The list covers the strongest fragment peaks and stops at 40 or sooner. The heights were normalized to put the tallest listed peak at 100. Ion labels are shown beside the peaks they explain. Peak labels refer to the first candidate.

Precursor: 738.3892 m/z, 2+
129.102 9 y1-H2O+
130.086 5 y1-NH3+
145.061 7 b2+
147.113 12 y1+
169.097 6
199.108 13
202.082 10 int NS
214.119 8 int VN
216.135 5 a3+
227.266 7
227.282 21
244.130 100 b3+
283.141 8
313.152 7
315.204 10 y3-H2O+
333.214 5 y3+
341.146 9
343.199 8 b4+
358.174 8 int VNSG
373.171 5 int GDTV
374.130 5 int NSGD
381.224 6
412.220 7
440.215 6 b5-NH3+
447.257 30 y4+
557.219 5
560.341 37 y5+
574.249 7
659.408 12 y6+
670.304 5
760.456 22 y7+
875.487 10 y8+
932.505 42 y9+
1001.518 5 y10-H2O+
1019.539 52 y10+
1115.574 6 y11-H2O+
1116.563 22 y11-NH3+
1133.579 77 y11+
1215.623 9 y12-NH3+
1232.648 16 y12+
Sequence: SGVVNSGDTVLNSVK - firm
Precursor mass error: +0.8 ppm
Bonds covered: 12 of 14
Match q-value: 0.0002
Measured neutral mass: 1474.764 Da
Peptide ends: one end was not made by the enzyme
Order not fixed by the main ion series: S1-G2, S13-V14

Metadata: The digestion used trypsin. How were the ions fragmented? By HCD.